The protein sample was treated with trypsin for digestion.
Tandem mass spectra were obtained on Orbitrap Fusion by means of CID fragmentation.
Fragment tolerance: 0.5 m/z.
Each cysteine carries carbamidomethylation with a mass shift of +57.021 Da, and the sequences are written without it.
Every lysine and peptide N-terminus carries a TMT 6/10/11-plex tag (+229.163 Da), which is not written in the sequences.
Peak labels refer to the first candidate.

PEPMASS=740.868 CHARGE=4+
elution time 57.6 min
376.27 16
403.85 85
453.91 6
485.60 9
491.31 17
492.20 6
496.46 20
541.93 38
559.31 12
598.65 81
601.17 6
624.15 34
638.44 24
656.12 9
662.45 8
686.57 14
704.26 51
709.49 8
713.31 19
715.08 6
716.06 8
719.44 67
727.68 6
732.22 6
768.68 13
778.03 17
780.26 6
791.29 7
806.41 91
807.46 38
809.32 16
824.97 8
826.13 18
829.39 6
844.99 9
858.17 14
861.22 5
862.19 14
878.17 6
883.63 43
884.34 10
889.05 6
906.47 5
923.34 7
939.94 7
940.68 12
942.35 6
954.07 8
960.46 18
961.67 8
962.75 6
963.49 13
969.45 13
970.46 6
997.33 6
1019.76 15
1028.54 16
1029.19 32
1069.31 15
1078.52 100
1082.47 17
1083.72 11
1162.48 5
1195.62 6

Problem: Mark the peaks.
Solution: 376.27 = y1, 491.31 = y2, 638.44 = y3, 709.49 = y4, 806.41 = y5, 403.85 = y5++, 624.15 = y9++, 826.13 = y12++, 883.63 = y13++, 939.94 = y14++, 559.31 = b3, 809.32 = b5, 969.45 = b6, 1082.47 = b7, 541.93 = b7++, 1195.62 = b8, 713.31 = b10++, 778.03 = b11++, 858.17 = b12++, 906.47 = b13++, 1028.54 = b15++, 791.29 = b5-H2O, 954.07 = b14-H2O++, 704.26 = y10++ or b10-H2O++, 492.20 = y2 isotope, 807.46 = y5 isotope, 970.46 = b6 isotope

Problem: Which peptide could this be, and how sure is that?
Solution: ETVSYCLIDDECPLMVPAFDK
Estimated probability: 99%

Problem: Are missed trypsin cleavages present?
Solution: It has none.

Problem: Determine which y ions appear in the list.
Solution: y1, y2, y3, y4, y5, y9, y12, y13 and y14.

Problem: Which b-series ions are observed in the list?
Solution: b3, b5, b6, b7, b8, b10, b11, b12, b13 and b15.

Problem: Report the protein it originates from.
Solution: Microtubule-associated tumor suppressor 1 (MTUS1, Q9ULD2), residues 339 to 359.